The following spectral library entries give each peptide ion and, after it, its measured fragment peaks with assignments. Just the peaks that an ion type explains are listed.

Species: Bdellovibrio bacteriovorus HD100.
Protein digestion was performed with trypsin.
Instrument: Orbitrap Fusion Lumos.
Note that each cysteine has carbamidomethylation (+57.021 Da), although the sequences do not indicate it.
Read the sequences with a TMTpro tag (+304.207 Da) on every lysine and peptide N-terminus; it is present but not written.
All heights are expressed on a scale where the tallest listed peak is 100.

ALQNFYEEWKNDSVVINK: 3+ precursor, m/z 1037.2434
305.2132;32% cleaved tag
348.2553;22% a1
376.2492;59% b1
451.3180;100% y1
489.3344;34% b2
565.3596;76% y2
617.3911;36% b3
678.4455;65% y3
731.4313;23% b4
777.5142;43% y4
878.5016;26% b5
959.5178;30% b10 2+
963.6082;19% y6
1031.5682;63% prec-NH3 3+
1170.6063;21% b7
1192.6855;22% y8
1216.6359;19% b15 2+
1299.6490;20% b8
Chance of being right: 99%

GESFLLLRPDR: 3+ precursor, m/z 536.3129
120.0805;42% imm. F
175.1184;100% y1
207.1119;5% int. SF-CO
235.1077;6% int. SF
273.1189;7% y2-NH3
362.2349;7% b1
369.1870;13% y3-H2O
370.1691;16% y3-NH3
385.2379;5% y6 2+
387.1975;57% y3
441.7787;7% y7 2+
482.2698;9% int. LRPD
491.2778;18% b2
526.2700;19% y4-NH3
558.8278;29% y9 2+
559.3302;30% y9 2+ iso1
560.2986;12% b3-H2O
578.3087;52% b3
639.3558;49% y5-NH3
716.9027;49% b10 2+
717.4020;54% b10 2+ iso1
752.4390;47% y6-NH3
810.4689;7% a5
838.4595;30% b5
864.5358;5% y7-H2O
865.5245;25% y7-NH3
1012.5936;11% y8-NH3
1098.6365;5% y9-H2O
1099.6268;19% y9-NH3
Chance of being right: 99%

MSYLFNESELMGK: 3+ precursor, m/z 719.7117
120.0805;26% imm. F
226.0814;6% int. NE-H2O
244.0922;11% int. NE
262.1179;15% int. FN
305.2136;13% cleaved tag
391.1613;6% int. FNE
436.2539;12% b1
451.3192;62% y1
508.3405;100% y2
523.2858;15% b2
639.3809;54% y3
658.3531;7% a3
668.3401;7% b3-H2O
686.3498;53% b3
752.4651;17% y4
771.4385;9% a4
799.4326;92% b4
918.5097;5% a5
946.5007;39% b5
1060.5388;11% b6
1189.5830;6% b7
Chance of being right: 99%